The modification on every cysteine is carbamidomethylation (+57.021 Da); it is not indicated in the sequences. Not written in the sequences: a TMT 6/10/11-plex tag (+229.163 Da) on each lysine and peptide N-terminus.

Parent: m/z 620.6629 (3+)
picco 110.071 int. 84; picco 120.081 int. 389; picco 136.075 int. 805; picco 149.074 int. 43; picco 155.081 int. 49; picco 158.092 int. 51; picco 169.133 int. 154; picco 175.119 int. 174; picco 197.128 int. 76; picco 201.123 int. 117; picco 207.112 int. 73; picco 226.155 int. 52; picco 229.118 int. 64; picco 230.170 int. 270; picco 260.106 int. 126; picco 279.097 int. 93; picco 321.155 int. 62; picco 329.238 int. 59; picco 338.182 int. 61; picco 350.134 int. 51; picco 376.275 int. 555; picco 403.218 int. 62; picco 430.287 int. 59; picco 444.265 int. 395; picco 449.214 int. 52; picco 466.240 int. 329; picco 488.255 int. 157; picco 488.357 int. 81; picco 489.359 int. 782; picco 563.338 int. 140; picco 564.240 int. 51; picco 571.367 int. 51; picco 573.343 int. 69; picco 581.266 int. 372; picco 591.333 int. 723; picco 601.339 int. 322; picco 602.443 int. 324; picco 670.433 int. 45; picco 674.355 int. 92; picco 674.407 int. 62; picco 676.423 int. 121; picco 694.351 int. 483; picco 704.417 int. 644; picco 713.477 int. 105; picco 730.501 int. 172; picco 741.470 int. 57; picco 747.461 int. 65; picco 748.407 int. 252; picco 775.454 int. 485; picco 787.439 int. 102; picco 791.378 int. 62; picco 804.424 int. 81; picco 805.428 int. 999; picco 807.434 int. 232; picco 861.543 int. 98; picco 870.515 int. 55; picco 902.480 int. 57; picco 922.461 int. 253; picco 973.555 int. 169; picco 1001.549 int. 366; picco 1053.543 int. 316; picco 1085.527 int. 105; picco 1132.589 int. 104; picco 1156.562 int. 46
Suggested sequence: VDFLAYDILDQYR
P(correct): 99%
Formula: C84[13C]4H131N18[15N]O25; Precursor error: +0.0 ppm; Intensity explained: 54%; Bonds covered: 12 of 12; Termini: one end was not made by the enzyme; Stretches of unproven order: none
Peak identities:
ion	m/z
Imm-Y	136.075
b3	591.333
b4	704.417
b5	775.454
y5	694.351
b2	444.265
Imm-F	120.081
y4	581.266
y3	466.240
b7	1053.543
intact tag	230.170
y7	922.461
y6	807.434
y1	175.119
a3	563.338
a4	676.423
DI-CO internal	201.123
y8	1085.527
YD internal	279.097
a5	747.461
DI internal	229.118
y2-NH3	321.155
y2	338.182
b1	329.238
y3-NH3	449.214
y4-NH3	564.240
y1-NH3	158.092
AYD internal	350.134
y9	1156.562

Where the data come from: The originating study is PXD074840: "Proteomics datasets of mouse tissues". The sample was prepared from Mus musculus. Sample details: strain: C57BL/6N; sex: male and female mixed in TMT set. Protease used: trypsin. Spectra from Orbitrap Exploris 240, fragmentation method HCD.